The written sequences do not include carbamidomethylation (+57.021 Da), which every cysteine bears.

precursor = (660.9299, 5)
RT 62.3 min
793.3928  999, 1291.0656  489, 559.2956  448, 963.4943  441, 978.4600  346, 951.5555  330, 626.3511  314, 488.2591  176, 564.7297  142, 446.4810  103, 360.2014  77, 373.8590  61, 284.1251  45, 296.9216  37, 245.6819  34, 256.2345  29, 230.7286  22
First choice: TPTVQVPDVSGMSPADAQSAIEGVGLSFAQGGAR, low
Measured neutral mass: 3299.613 Da
Peak annotations:
y4+	360.2014
y5+	488.2591
y6+	559.2956
y8+	793.3928
y10+	963.4943
b6+	626.3511
internal PAD	284.1251

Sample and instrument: The sample originates from Clavibacter nebraskensis NCPPB 2581. Secretomes of a highly aggressive and a weakly aggressive Clavibacter nebraskensis strain were compared after growth in host (corn) and non-host (tomato) xylem sap. The design crosses two strains with two xylem sap media, with biological replicates, analysed by bottom-up proteomics. Experimental condition: material: bacterial secretome; strain: DOAB232 (weakly aggressive); medium: tomato xylem sap (non-host). enzyme=trypsin. MS used: Q Exactive.